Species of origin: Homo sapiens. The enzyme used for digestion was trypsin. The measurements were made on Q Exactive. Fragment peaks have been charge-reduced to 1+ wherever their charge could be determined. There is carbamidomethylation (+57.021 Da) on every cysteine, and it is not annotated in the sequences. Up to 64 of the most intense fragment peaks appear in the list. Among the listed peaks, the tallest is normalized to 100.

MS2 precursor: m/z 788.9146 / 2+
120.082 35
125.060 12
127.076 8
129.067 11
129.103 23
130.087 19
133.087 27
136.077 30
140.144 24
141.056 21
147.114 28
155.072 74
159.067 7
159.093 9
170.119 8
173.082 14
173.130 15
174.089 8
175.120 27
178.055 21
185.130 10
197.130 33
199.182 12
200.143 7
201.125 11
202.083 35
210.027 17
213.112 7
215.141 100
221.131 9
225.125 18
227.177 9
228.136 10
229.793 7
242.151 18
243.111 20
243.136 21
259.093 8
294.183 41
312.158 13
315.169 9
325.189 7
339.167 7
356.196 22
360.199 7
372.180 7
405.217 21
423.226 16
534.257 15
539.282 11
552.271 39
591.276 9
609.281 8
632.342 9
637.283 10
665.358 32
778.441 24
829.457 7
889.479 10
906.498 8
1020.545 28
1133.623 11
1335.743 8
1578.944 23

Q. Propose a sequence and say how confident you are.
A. EISNLNQLIEEFK (0.99)

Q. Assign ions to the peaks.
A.
120.08,F immonium
129.10,y1-H2O
130.09,y1-NH3
147.11,y1
173.13,internal IS-CO
174.09,internal SN-CO
199.18,internal LI-CO
200.14,internal NL-CO
201.13,internal IS
202.08,internal SN
215.14,a2
225.13,b2-H2O
227.18,internal LI
228.14,internal NL
242.15,internal QL
243.11,internal NQ
243.14,b2
259.09,internal EE
294.18,y2
312.16,b3-H2O
315.17,internal ISN
356.20,internal LNQ
372.18,internal IEE
405.22,y3-H2O
423.23,y3
534.26,y4-H2O
539.28,b5-H2O
552.27,y4
665.36,y5
778.44,y6
889.48,y7-NH3
906.50,y7
1020.55,y8
1133.62,y9

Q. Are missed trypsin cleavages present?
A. No, none.

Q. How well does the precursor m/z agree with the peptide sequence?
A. Since the calculated m/z is 788.9145, the error works out to +0.1 ppm.

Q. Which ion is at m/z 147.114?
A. That's y1 at m/z 147.114, in other words the last residue (K), charge 1+.

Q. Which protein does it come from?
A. Golgin subfamily B member 1 (GOLGB1, Q14789), residues 717 to 729.